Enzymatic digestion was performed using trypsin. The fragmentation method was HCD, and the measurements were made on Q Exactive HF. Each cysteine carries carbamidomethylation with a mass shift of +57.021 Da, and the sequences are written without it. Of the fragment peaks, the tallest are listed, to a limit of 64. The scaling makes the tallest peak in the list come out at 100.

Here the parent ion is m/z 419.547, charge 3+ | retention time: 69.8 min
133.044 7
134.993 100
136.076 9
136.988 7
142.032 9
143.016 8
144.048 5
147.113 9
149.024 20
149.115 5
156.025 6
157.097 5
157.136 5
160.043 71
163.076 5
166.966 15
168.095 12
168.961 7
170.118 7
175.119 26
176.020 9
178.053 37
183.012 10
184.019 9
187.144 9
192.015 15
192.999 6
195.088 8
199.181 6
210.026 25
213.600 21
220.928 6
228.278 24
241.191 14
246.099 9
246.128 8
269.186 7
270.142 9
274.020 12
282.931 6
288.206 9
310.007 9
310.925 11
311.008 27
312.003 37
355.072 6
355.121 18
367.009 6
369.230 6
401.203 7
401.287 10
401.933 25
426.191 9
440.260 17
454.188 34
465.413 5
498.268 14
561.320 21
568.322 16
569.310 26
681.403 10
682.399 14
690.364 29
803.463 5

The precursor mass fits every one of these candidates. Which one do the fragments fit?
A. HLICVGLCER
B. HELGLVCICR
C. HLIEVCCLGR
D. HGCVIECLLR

Best fit: D

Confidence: 99%
Peak annotations:
imm(C(cam)) 133.044
y1 175.119
b2 195.088
y2 288.206
b3 355.121
y3 401.287
a4 426.191
b4 454.188
y4 561.320
y5 690.364